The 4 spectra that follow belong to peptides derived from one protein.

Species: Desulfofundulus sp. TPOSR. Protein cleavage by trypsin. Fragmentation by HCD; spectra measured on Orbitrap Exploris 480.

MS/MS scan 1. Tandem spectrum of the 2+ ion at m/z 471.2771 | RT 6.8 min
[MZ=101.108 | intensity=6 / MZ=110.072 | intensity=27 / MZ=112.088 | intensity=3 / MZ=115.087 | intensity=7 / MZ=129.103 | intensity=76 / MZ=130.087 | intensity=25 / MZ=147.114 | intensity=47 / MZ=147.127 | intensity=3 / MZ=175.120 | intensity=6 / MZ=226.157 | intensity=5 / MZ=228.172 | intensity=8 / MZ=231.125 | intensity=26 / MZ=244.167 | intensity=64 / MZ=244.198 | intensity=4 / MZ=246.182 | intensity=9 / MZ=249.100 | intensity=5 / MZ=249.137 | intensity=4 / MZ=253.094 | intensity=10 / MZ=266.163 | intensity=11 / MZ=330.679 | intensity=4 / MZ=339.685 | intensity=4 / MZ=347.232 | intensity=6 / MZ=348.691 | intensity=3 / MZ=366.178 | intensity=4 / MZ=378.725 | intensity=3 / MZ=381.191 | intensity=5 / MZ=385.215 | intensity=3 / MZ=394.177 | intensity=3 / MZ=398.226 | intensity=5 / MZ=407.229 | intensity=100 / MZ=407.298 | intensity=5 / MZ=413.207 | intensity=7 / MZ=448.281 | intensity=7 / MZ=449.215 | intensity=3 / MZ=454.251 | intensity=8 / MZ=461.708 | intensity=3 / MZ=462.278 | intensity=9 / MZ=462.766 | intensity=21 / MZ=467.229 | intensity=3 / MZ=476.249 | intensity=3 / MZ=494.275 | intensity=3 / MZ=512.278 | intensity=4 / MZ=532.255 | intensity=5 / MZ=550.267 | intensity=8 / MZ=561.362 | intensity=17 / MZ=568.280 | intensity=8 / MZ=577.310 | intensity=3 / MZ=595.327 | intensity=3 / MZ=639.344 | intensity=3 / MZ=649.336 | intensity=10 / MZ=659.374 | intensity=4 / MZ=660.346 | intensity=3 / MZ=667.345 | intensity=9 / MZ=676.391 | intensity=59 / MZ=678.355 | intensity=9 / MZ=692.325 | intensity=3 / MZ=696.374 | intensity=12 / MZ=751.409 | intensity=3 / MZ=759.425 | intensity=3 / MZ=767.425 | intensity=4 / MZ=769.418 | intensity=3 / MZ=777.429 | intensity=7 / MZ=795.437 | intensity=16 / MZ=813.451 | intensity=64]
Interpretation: KHDLTTVK, probability 0.99
Explained peaks: a1 (101.108); Imm-H (110.072); y1-H2O (129.103); y1-NH3 (130.087); y1 (147.114); y2-H2O (228.172); y2 (246.182); b2-NH3 (249.137); internal HD (253.094); b2 (266.163); b6-H2O^2 (339.685); y3 (347.232); b6^2 (348.691); internal HDL (366.178); b3 (381.191); b7^2 (398.226); y7^2 (407.229); y4 (448.281); prec-H2O^2 (462.278); prec-NH3^2 (462.766); internal HDLT (467.229); b4 (494.275); y5 (561.362); b5-H2O (577.310); b5 (595.327); y6-NH3 (659.374); y6 (676.391); b6-H2O (678.355); b6 (696.374); b7-H2O (777.429); b7 (795.437); y7 (813.451)

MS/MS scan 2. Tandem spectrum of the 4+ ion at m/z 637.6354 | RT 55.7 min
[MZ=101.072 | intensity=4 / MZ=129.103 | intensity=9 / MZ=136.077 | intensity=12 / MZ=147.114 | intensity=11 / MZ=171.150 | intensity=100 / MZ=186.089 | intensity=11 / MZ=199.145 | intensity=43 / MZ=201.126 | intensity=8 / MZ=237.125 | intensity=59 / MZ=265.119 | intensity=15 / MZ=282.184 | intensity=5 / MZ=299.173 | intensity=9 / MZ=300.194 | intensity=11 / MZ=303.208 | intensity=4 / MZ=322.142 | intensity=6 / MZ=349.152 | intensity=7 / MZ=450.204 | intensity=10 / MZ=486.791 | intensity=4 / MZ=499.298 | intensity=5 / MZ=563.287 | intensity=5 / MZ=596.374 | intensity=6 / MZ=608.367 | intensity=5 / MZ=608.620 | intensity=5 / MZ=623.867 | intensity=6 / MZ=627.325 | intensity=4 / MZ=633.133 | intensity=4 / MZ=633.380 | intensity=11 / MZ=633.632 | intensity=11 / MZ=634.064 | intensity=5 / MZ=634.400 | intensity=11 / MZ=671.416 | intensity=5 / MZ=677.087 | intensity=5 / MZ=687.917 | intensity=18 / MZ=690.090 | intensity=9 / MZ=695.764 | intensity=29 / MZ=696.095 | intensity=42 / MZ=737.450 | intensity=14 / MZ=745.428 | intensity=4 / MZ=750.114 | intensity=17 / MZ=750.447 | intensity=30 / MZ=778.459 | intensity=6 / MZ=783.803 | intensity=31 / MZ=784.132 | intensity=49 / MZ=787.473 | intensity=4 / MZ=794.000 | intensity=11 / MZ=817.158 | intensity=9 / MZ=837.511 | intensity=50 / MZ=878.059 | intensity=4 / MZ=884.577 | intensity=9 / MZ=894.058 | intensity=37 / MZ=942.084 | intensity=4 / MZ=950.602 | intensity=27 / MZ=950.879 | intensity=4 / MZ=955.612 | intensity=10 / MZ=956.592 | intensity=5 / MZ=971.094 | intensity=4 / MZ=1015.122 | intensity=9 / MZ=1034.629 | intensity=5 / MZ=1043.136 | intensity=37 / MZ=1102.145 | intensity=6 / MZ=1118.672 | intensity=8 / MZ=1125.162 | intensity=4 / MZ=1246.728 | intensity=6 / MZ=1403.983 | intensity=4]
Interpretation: VVTYGQLLSLVKQYAAALRGLGVK, probability 0.99
Explained peaks: Imm-Q (101.072); y1-H2O (129.103); Imm-Y (136.077); y1 (147.114); a2 (171.150); internal GQ (186.089); b2 (199.145); internal VT (201.126); internal TY-CO (237.125); internal TY (265.119); b3-H2O (282.184); internal GQL (299.173); b3 (300.194); y3 (303.208); internal TYG (322.142); internal YGQ (349.152); internal TYGQ (450.204); y17^3 (596.374); y12^2 (623.867); prec-H2O^4 (633.133); prec-NH3^4 (633.380); prec-NH3^4 iso1 (633.632); y18^3 (634.064); y18^3 iso1 (634.400); y13^2 (687.917); y20^3 (695.764); y20^3 iso1 (696.095); y14^2 (737.450); y21^3 (750.114); y21^3 iso1 (750.447); y22^3 (783.803); y22^3 iso1 (784.132); y15^2 (794.000); y16^2 (837.511); y9 (884.577); y17^2 (894.058); y18-NH3^2 (942.084); y18^2 (950.602); y10 (955.612); y20-NH3^2 (1034.629); y20^2 (1043.136); y11 (1118.672); y12 (1246.728)

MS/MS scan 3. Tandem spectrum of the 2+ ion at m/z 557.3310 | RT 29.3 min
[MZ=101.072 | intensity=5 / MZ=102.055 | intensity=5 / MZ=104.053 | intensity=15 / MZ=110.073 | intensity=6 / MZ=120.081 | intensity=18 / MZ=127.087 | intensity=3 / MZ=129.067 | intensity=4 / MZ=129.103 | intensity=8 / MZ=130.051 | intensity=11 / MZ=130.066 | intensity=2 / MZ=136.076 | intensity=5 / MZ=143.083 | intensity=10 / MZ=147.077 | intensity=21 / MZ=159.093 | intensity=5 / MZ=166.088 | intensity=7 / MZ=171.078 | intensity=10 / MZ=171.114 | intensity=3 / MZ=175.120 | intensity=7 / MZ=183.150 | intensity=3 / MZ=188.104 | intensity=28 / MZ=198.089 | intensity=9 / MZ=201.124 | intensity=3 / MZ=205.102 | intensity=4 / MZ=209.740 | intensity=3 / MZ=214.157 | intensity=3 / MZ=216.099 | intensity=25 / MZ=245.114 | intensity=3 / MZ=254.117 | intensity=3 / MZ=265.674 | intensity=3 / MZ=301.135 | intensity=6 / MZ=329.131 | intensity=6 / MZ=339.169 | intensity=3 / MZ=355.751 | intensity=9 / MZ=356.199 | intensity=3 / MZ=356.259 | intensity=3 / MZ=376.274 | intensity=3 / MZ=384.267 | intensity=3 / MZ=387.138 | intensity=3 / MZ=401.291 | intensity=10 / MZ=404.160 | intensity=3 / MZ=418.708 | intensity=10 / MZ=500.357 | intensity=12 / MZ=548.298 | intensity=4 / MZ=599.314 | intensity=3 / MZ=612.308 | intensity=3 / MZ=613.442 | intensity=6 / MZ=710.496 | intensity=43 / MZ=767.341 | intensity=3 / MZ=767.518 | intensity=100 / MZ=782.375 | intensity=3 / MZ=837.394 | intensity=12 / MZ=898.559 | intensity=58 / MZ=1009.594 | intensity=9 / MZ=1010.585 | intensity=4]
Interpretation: NTMGPIVIIR, probability 0.99
Explained peaks: Imm-M (104.053); y1 (175.120); a2 (188.104); b2-H2O (198.089); b2 (216.099); b3-H2O (329.131); y6^2 (355.751); y7^2 (384.267); b4-NH3 (387.138); y3 (401.291); b4 (404.160); y4 (500.357); y5 (613.442); y6 (710.496); y7 (767.518); y8 (898.559)

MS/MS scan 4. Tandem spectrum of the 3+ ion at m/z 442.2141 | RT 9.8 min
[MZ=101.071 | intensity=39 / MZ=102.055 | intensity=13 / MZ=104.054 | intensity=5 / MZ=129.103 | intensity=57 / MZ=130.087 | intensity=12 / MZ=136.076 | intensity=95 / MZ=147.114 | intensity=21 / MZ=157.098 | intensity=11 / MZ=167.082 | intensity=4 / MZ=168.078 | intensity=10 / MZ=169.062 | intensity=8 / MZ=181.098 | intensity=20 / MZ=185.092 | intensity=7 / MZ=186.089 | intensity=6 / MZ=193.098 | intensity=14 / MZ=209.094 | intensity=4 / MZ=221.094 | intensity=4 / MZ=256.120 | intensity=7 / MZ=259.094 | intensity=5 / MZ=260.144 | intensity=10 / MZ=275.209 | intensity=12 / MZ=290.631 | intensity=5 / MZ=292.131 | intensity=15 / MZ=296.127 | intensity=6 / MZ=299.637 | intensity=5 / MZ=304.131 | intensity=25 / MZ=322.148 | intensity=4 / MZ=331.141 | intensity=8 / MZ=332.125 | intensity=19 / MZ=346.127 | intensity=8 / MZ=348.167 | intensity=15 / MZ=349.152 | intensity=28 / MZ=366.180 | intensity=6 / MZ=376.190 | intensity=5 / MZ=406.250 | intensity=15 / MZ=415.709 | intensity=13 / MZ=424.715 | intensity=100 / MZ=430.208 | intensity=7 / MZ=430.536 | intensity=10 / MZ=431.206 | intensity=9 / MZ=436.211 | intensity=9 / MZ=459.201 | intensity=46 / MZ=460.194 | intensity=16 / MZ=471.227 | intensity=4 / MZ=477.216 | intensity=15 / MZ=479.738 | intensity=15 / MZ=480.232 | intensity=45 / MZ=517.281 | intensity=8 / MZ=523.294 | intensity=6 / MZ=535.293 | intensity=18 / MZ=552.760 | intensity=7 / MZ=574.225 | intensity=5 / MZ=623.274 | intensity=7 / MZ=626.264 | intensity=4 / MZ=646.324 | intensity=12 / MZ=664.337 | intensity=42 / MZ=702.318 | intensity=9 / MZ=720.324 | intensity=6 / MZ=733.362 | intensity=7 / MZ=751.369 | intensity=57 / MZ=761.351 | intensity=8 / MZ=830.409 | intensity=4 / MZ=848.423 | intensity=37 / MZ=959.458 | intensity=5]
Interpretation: QGYQPSEEMKK, probability 0.99
Explained peaks: a1 (101.071); Imm-E (102.055); Imm-M (104.054); y1-H2O (129.103); y1-NH3 (130.087); Imm-Y (136.076); y1 (147.114); internal PS-CO (157.098); internal PS-H2O (167.082); b2-H2O (168.078); b2-NH3 (169.062); internal PS (185.092); b2 (186.089); internal GY-CO (193.098); internal GY (221.094); internal EE (259.094); internal MK (260.144); y2 (275.209); internal YQ (292.131); b3-H2O (331.141); b3-NH3 (332.125); internal SEE (346.127); b3 (349.152); y6^2 (376.190); y3 (406.250); y7-H2O^2 (415.709); y7^2 (424.715); prec-H2O^3 (436.211); b4-H2O (459.201); b4 (477.216); y8-H2O^2 (479.738); y8-NH3^2 (480.232); y4-H2O (517.281); y4 (535.293); internal PSEEM (574.225); y5-H2O (646.324); y5 (664.337); internal PSEEMK (702.318); y6-H2O (733.362); y6 (751.369); y7-H2O (830.409); y7 (848.423); y8-NH3 (959.458)

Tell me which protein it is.
Acetyl-CoA synthetase (SAMN02745219_02866, A0A1M6KFQ1, Desulfofundulus thermosubterraneus).

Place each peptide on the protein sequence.
VVTYGQLLSLVKQYAAALRGLGVK (98-121), KHDLTTVK (367-374), QGYQPSEEMKK (566-576), NTMGPIVIIR (584-593).

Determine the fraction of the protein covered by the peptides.
covered=53; length=648 residues; coverage=8%